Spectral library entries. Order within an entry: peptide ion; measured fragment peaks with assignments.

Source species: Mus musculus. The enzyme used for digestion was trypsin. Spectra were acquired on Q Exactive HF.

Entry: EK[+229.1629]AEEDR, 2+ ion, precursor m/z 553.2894
120.081 34
125.108 31
141.103 286
155.082 35
158.057 29
158.093 245 y1-NH3
159.077 29
159.113 180
165.568 31
170.082 33
171.113 48
173.092 46 int. AE-CO
173.150 112
175.119 999 y1
176.160 92
184.145 44
185.129 264
186.153 51
188.092 397
193.160 35
201.087 53 int. AE
201.189 27
202.155 30
212.152 287
212.158 182
213.124 58
228.171 54
230.171 411 whole tag
231.135 77
238.156 36
241.082 31
256.166 59
273.120 93 y2-NH3
273.213 41
290.146 464 y2
314.182 48
316.255 49
359.296 36
386.260 89
419.189 168 y3
469.298 52 b2-H2O
487.308 240 b2
512.339 38
530.352 91 a3
540.335 45 b3-H2O
544.284 108 precursor-H2O++
548.233 32 y4
558.345 259 b3
619.268 58 y5
641.384 32
659.393 107 a4
669.377 44 b4-H2O
687.387 189 b4
788.436 94 a5
816.431 87 b5
821.412 35
915.416 44
931.457 58 b6
932.446 114
933.429 208
950.453 408
1033.596 32
P(correct): 98%